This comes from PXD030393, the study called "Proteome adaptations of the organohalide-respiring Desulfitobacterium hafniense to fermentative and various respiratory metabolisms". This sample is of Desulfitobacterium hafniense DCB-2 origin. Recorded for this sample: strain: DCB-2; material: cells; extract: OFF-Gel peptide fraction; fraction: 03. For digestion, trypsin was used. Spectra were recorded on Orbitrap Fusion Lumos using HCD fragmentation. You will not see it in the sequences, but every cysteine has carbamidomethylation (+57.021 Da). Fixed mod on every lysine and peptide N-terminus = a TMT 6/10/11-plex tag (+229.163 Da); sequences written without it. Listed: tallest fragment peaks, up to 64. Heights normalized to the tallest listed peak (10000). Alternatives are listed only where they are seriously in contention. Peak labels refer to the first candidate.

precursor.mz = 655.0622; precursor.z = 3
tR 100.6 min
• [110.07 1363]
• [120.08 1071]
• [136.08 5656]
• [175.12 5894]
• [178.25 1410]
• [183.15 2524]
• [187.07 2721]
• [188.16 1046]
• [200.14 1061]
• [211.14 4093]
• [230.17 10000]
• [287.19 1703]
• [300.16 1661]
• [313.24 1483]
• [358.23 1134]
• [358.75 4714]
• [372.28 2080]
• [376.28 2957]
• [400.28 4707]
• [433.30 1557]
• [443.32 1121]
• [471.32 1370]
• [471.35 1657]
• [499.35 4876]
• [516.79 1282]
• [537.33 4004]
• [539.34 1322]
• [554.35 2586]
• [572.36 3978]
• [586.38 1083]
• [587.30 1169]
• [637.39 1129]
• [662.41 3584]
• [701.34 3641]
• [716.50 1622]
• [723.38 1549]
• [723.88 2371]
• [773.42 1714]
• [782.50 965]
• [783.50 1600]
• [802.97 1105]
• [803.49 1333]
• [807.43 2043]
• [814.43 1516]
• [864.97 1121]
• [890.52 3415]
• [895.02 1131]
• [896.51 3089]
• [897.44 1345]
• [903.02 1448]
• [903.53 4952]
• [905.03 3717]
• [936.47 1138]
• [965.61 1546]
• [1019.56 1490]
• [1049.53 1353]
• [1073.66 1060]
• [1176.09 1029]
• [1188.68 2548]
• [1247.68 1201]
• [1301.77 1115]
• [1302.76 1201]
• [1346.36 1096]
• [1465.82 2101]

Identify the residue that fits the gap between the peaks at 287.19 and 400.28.
The gap is 113.09, which matches leucine or isoleucine (L/I), residue mass 113.08.

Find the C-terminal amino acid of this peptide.
Arginine, R.

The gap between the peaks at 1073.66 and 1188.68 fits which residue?
Gap: 115.02 | Match: aspartate (D) | Residue mass: 115.03

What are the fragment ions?
| m/z | ion |
|---|---|
| 136.08 | immonium Y |
| 175.12 | y(1) |
| 230.17 | intact tag |
| 287.19 | b(1) |
| 358.75 | y(4)++ |
| 372.28 | a(2) |
| 400.28 | b(2) |
| 471.35 | a(3) |
| 499.35 | b(3) |
| 537.33 | y(7)++ |
| 586.38 | IDK internal |
| 662.41 | b(4) |
| 716.50 | y(4) |
| 802.97 | b(10)++ |
| 890.52 | b(6) |
| 1019.56 | b(7) |
| 1073.66 | y(7) |
| 1188.68 | y(8) |
| 1247.68 | b(9) |
| 1301.77 | y(9) |
| 1302.76 | y(9) M+1 |

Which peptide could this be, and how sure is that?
{"GIVYIDEIDKIAR": 0.99}

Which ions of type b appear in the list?
b1, b2, b3, b4, b6, b7, b9 and b10.

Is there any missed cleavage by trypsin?
Count: 1. Location: after K10.